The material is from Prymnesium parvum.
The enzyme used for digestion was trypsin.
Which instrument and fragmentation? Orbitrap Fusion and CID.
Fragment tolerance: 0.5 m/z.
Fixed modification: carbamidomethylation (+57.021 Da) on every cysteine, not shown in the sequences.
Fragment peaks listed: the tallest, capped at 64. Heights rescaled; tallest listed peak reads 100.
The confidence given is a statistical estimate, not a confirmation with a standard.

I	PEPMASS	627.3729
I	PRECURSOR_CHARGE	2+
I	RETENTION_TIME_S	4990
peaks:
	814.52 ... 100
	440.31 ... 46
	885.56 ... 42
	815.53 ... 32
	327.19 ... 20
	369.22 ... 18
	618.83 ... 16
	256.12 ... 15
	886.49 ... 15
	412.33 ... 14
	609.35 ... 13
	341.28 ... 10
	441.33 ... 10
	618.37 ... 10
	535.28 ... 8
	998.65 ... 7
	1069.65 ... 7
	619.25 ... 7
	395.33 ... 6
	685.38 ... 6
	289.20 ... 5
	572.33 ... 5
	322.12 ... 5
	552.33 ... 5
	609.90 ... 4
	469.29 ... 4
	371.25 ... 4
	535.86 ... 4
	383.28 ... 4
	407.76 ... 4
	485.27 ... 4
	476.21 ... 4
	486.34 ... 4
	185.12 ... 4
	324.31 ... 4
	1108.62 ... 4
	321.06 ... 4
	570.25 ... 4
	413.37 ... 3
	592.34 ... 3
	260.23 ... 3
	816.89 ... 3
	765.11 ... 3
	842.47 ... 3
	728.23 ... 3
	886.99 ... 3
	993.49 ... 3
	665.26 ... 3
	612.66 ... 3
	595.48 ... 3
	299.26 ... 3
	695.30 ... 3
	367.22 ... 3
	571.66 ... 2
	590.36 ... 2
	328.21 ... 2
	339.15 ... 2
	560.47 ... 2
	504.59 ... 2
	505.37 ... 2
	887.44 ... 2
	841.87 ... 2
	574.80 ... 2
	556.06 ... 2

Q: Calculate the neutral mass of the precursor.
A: Computed: 1252.731 Da. Method: (m/z − 1.00728) × 2.

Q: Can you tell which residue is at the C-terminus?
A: Lysine (K)

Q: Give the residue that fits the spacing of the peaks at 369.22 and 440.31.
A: Difference 71.09, in line with alanine (A) (residue mass 71.04).

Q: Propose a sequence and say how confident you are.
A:
1. LAALAPLQTDLK | high

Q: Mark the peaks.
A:
185.12: b2
256.12: b3
260.23: y2
341.28: a4
369.22: b4
407.76: y7^2+
412.33: a5
440.31: b5
441.33: b5 isotope
476.21: y4
535.28: y10^2+
618.37: prec-H2O^2+
814.52: y7
815.53: y7 isotope
885.56: y8
886.49: y8 isotope
998.65: y9
1069.65: y10

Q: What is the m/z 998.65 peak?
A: m/z 998.65 is due to y9, that is, the last 9 residues (LAPLQTDLK), charge 1+.

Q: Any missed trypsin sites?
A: Missed sites: 0.